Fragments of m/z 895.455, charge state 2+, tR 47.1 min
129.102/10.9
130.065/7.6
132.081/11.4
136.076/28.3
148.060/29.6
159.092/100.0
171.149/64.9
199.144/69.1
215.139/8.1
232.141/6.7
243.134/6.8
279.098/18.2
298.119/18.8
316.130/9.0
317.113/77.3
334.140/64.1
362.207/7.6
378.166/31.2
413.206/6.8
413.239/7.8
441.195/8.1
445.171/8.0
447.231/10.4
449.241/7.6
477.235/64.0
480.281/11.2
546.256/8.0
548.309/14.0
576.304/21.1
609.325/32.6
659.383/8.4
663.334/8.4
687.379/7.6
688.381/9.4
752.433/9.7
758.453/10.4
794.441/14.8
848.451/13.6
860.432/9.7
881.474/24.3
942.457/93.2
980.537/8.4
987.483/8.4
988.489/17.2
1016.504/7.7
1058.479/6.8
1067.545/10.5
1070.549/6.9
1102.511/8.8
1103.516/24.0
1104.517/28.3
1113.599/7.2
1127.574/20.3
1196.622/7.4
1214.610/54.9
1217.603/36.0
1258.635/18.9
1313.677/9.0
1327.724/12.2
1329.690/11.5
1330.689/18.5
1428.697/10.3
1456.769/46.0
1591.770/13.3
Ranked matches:
1) VVYDVSGKPPATIEWE (99%)
Monoisotopic mass: 1788.8934 Da
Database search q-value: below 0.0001
Observed mass: 1788.895 Da
Stretches of unproven order: P9-A11, T12-I13
Peak identities: imm. W (159.09); y8 (942.46); b2 (199.14); a2 (171.15); y2 (334.14); b4 (477.24); y11 (1214.61); b14 (1456.77); int PPATIE (609.33); int VYD (378.17); y1 (148.06); imm. Y (136.08); b5 (576.30); y10 (1127.57); int YD (279.10); a5 (548.31); b8 (848.45); y14 (1591.77); b13 (1327.72); int PPATI (480.28); y13 (1428.70); y2-18 (316.13); y12 (1313.68); b6 (663.33); int TI (215.14); y3-18 (445.17); a4 (449.24); b3 (362.21); b12-18 (1196.62); b11 (1113.60); y9 (1070.55); int IE (243.13)

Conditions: Sample origin: Cupriavidus necator H16. Conditions of this sample: strain: H16 (DSM 428); genome: GCA_000009285.2; material: whole cells; setting: chemostat steady state; medium: minimal medium, ammonium limitation (fructose carbon source); dilution rate: 0.20 per hour. The digestion used trypsin. Instrument: Q Exactive HF (fragmentation by HCD).